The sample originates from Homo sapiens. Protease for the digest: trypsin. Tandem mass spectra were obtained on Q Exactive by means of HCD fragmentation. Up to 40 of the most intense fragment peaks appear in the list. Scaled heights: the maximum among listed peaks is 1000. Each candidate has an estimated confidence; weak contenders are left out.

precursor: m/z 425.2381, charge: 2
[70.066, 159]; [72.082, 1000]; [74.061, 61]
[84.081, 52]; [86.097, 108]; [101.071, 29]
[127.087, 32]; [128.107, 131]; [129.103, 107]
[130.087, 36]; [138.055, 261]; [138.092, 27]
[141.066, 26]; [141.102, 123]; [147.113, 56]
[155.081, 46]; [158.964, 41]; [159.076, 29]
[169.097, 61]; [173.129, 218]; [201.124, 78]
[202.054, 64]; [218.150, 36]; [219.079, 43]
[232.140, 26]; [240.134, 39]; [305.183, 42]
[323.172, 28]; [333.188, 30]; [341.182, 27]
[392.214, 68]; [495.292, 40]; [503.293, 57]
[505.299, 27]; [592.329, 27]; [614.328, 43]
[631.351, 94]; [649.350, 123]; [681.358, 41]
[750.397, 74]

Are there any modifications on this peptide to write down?
None.

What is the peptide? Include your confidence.
VTGSLSSAK (prob. 99%)

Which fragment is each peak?
72.08 is immonium V, 74.06 is immonium T, 84.08 is immonium K-NH3, 86.10 is immonium L/I, 129.10 is y1-H2O, 130.09 is y1-NH3, 141.07 is TG-H2O internal, 147.11 is y1, 159.08 is TG internal, 173.13 is a2, 201.12 is b2, 218.15 is y2, 240.13 is b3-H2O, 305.18 is y3, 392.21 is y4, 505.30 is y5, 592.33 is y6, 649.35 is y7, 750.40 is y8

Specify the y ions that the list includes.
y1, y2, y3, y4, y5, y6, y7 and y8.

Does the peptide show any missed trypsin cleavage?
None present.